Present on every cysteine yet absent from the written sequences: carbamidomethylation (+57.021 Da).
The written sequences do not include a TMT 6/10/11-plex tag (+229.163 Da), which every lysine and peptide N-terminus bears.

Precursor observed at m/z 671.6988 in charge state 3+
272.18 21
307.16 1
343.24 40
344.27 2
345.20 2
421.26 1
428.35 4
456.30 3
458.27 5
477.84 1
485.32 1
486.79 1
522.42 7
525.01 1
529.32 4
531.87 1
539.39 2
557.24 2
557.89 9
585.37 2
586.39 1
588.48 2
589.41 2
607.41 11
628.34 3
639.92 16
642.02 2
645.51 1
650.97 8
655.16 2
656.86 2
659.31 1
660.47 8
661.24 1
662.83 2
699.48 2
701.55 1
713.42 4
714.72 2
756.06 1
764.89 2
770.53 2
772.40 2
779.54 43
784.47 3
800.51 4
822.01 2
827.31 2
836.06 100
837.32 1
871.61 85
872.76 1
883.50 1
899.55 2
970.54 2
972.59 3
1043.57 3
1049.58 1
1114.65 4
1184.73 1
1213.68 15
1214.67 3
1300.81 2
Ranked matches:
1) DLDQASLAAVSQQ(deam)LAPR: 0.95
Modifications: deamidation on Q13; Calculated mass: 2012.0741 Da; Precursor error: +0.2 ppm; Share of listed intensity explained: 80%; Protein match: Talin-1 (TLN1, Q9Y490); Position in protein: 1674-1690; Protein's organism: Homo sapiens; Neutral mass: 2012.075 Da
Assigned peaks: 272.18 = y2+; 343.24 = y3+; 456.30 = y4+; 458.27 = b2+; 522.42 = b8++; 557.89 = b9++; 585.37 = y5+; 607.41 = b10++; 650.97 = b11++; 656.86 = y13++; 713.42 = y6+; 779.54 = b13++; 800.51 = y7+; 836.06 = b14++; 871.61 = b15++; 899.55 = y8+; 970.54 = y9+; 972.59 = b7+; 1043.57 = b8+; 1114.65 = b9+; 1213.68 = b10+; 1214.67 = b10+ isotope

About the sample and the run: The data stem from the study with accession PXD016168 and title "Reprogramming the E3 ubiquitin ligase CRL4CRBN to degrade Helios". Organism(s): Homo sapiens. The sample: run type: fraction series; strain: Jurkat; material: cells; health: T-cell acute lymphoblastic leukemia cell line; time: 4 hours; tmt channels: vehicle (DMSO) x3, ALV1 1 µM, ALV2 1 µM; fraction: 24. The enzyme used for digestion was trypsin. Tandem mass spectra were obtained on Orbitrap Fusion Lumos by means of CID fragmentation. MS2 resolution: low (0.5 m/z tolerance).